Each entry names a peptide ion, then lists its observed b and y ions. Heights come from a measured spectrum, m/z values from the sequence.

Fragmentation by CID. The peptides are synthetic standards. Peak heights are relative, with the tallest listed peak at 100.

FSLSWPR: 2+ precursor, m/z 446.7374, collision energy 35
175.119=2 [y1]
235.108=37 [b2]
272.172=27 [y2]
273.145=2 [y4++]
348.192=4 [b3]
373.203=2 [y6++]
435.224=16 [b4]
458.251=38 [y3]
545.283=77 [y4]
621.303=5 [b5]
658.367=100 [y5]
718.356=1 [b6]
745.399=17 [y6]

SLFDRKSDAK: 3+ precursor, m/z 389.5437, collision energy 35
147.113=2 [y1]
167.092=1 [y3++]
201.123=11 [b2]
210.608=1 [y4++]
218.150=25 [y2]
274.656=1 [y5++]
333.177=1 [y3]
348.192=1 [b3]
374.211=1 [b6++]
417.727=1 [b7++]
420.209=1 [y4]
463.219=4 [b4]
475.241=100 [b8++]
483.754=94 [y8++]
510.759=1 [b9++]
540.296=4 [y9++]
548.304=1 [y5]
619.320=1 [b5]
704.405=1 [y6]
747.415=1 [b6]
819.432=1 [y7]
834.447=1 [b7]
949.474=1 [b8]

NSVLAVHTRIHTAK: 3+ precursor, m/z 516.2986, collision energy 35
147.113=1 [y1]
202.082=6 [b2]
218.150=1 [y2]
285.174=1 [y5++]
301.151=14 [b3]
319.198=1 [y3]
414.235=4 [b4]
456.257=1 [y4]
482.278=3 [y8++]
485.272=2 [b5]
489.778=2 [b9++]
531.812=7 [y9++]
546.320=1 [b10++]
567.331=28 [y10++]
569.341=1 [y5]
584.340=1 [b6]
614.849=8 [b11++]
623.873=100 [y11++]
665.373=1 [b12++]
673.407=58 [y12++]
700.891=4 [b13++]
716.923=6 [y13++]
721.399=1 [b7]
725.442=1 [y6]
822.447=1 [b8]
826.489=1 [y7]
963.548=1 [y8]

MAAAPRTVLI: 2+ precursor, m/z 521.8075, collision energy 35
203.085=19 [b2]
245.186=18 [y2]
274.122=36 [b3]
299.660=1 [b6++]
301.205=1 [y5++]
344.254=1 [y3]
345.159=39 [b4]
349.732=3 [y6++]
350.184=3 [b7++]
385.250=2 [y7++]
399.718=9 [b8++]
420.769=22 [y8++]
442.212=16 [b5]
445.302=1 [y4]
456.260=64 [b9++]
456.287=64 [y9++]
598.313=2 [b6]
601.403=1 [y5]
698.456=100 [y6]
699.361=33 [b7]
769.493=19 [y7]
798.429=30 [b8]
840.530=49 [y8]
911.513=29 [b9]
911.567=29 [y9]

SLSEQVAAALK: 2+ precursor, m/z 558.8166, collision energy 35
201.123=19 [b2]
260.197=9 [y2]
286.692=1 [y6++]
288.155=4 [b3]
331.234=17 [y3]
402.271=29 [y4]
415.243=2 [y8++]
417.198=4 [b4]
458.759=45 [y9++]
473.308=26 [y5]
515.301=8 [y10++]
545.257=9 [b5]
572.377=17 [y6]
644.325=12 [b6]
700.435=26 [y7]
715.362=11 [b7]
786.399=10 [b8]
829.478=11 [y8]
857.436=13 [b9]
916.510=100 [y9]
970.520=26 [b10]
1029.594=1 [y10]

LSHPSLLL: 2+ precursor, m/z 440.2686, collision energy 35
132.102=14 [y1]
201.123=1 [b2]
245.186=13 [y2]
318.179=1 [b6++]
338.182=9 [b3]
340.211=1 [y6++]
358.270=1 [y3]
374.721=49 [b7++]
522.267=2 [b5]
542.355=10 [y5]
635.351=23 [b6]
679.414=1 [y6]
748.435=100 [b7]
766.446=1 [y7]

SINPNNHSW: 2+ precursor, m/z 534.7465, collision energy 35
201.123=13 [b2]
205.097=1 [y1]
272.119=1 [y4++]
292.129=1 [y2]
315.166=13 [b3]
329.141=1 [y5++]
377.667=3 [y6++]
389.186=1 [b7++]
412.219=1 [b4]
429.188=1 [y3]
432.702=1 [b8++]
434.688=100 [y7++]
491.230=1 [y8++]
526.262=4 [b5]
543.231=1 [y4]
640.305=1 [b6]
657.274=1 [y5]
754.327=51 [y6]
777.364=1 [b7]
864.396=2 [b8]
868.370=46 [y7]
981.454=1 [y8]

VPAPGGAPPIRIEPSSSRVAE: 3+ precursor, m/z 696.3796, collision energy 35
197.128=1 [b2]
219.098=1 [y2]
268.166=4 [b3]
281.153=1 [y5++]
318.166=1 [y3]
324.669=1 [y6++]
365.218=1 [b4]
368.185=1 [y7++]
416.712=1 [y8++]
422.240=1 [b5]
479.261=1 [b6]
481.233=1 [y9++]
507.298=1 [b11++]
537.775=1 [y10++]
550.298=2 [b7]
561.299=1 [y5]
563.840=1 [b12++]
615.826=1 [y11++]
628.362=5 [b13++]
647.351=4 [b8]
648.331=1 [y6]
672.367=1 [y12++]
720.404=1 [b15++]
720.894=2 [y13++]
735.363=1 [y7]
744.404=1 [b9]
769.420=46 [y14++]
804.939=3 [y15++]
807.436=1 [b17++]
832.416=9 [y8]
833.450=10 [y16++]
857.488=1 [b10]
861.960=20 [y17++]
885.487=1 [b18++]
910.487=100 [y18++]
935.021=1 [b19++]
946.005=39 [y19++]
961.458=2 [y9]
970.539=4 [b20++]
994.532=5 [y20++]
1013.589=1 [b11]
1074.543=1 [y10]
1126.673=1 [b12]
1230.644=1 [y11]
1255.716=1 [b13]